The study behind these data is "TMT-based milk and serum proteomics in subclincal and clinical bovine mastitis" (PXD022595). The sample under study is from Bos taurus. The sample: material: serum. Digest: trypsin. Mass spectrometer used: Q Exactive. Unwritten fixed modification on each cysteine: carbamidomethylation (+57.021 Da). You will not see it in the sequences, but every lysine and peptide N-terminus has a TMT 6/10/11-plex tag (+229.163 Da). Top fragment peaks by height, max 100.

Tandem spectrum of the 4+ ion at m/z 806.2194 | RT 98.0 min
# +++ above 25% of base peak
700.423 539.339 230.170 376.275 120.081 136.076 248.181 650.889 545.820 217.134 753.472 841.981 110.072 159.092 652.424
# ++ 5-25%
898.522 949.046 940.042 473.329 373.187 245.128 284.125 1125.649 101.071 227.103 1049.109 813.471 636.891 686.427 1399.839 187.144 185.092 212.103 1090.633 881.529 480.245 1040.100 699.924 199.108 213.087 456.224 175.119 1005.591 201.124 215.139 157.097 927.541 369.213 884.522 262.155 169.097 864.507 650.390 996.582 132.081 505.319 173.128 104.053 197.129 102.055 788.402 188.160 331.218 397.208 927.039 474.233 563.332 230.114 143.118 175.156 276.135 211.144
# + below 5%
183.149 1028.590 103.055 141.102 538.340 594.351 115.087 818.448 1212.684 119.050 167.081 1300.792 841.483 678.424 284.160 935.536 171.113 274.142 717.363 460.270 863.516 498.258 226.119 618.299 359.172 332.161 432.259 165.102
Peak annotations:
- 376.28: y1
- 539.34: y2
- 652.42: y3
- 753.47: y4
- 881.53: y5
- 1028.59: y6
- 1125.65: y7
- 563.33: y7++
- 1212.68: y8
- 331.22: b1
- 1090.63: b5
- 545.82: b5++
- 594.35: b6++
- 650.89: b7++
- 1399.84: b8
- 700.42: b8++
- 813.47: b10++
- 841.98: b11++
- 898.52: b12++
- 949.05: b13++
- 1005.59: b14++
- 1049.11: b15++
- 863.52: y5-H2O
- 864.51: y5-NH3
- 940.04: b13-H2O++
- 996.58: b14-H2O++
- 1040.10: b15-H2O++
- 143.12: int(GL-CO)
- 157.10: int(SP-CO)
- 167.08: int(SP-H2O)
- 171.11: int(GL)
- 173.13: int(LS-CO)
- 183.15: int(PI-CO)
- 185.09: int(SP)
- 187.14: int(LT-CO)
- 197.13: int(VP)
- 199.11: int(PE-CO)
- 201.12: int(LS)
- 211.14: int(PI)
- 212.10: int(QT-H2O)
- 215.14: int(LT)
- 217.13: int(PF-CO)
- 227.10: int(PE)
- 230.11: int(QT)
- 245.13: int(PF)
- 276.14: int(FQ)
- 284.13: int(PEG)
- 332.16: int(SPF)
- 373.19: int(PFQ)
- 397.21: int(PEGL)
- 474.23: int(PFQT)
- 498.26: int(PEGLT)
- 101.07: Imm-Q
- 102.06: Imm-E
- 120.08: Imm-F
- 136.08: Imm-Y
- 230.17: intact tag
Leading candidate: TECLKPIVPEGLTLSPFQTLYK [near certain, 99%]
Calculated mass: 3220.8390 Da
Precursor mass error: +2.9 ppm
Explained intensity: 75%
Bond coverage: 17 of 21
Protein match: Complement component C6 (C6, Q29RU4)
Protein's organism: Bos taurus
Measured neutral mass: 3220.848 Da